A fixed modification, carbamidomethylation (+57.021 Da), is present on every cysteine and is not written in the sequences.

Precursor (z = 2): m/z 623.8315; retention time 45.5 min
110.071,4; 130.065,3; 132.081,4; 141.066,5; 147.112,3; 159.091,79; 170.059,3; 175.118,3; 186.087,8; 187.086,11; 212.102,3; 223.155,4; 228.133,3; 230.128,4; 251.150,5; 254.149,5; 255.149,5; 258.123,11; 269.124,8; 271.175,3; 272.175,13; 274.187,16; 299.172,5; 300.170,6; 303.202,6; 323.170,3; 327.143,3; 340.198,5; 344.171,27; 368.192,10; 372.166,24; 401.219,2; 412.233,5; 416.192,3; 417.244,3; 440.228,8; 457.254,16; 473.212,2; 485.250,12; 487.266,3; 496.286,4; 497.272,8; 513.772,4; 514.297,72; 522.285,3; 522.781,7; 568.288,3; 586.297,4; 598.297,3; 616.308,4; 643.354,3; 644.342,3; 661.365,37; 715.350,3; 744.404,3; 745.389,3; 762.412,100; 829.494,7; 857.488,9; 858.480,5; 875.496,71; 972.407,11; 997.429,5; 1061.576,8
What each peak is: 147.112 (y1); 159.091 (Imm-W); 186.087 (b3); 212.102 (int(PN)); 230.128 (int(AW-CO)); 258.123 (int(AW)); 269.124 (int(PNG)); 272.175 (int(WL-CO)); 300.170 (int(WL)); 303.202 (y3); 344.171 (a4); 368.192 (int(PNGV)); 372.166 (b4); 401.219 (int(WLT)); 416.192 (int(FPNG)); 417.244 (y4); 457.254 (a5); 485.250 (b5); 497.272 (y5-NH3); 514.297 (y5); 522.285 (y9-H2O^2+); 522.781 (y9-NH3^2+); 568.288 (b6-H2O); 586.297 (b6); 644.342 (y6-NH3); 661.365 (y6); 715.350 (b7-H2O); 744.404 (y7-H2O); 745.389 (y7-NH3); 762.412 (y7); 857.488 (y8-H2O); 875.496 (y8); 1061.576 (y9)
Rank 1: GGAWLTFPNGVK, 0.99
Chemical formula: C59H87N15O15; Share of listed intensity explained: 79%; Bond coverage: 8 of 11; Protein's organism: Homo sapiens; Residues whose order the peaks leave open: G1-A3, G10-V11

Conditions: Taxon: Homo sapiens. Fragmentation technique: HCD.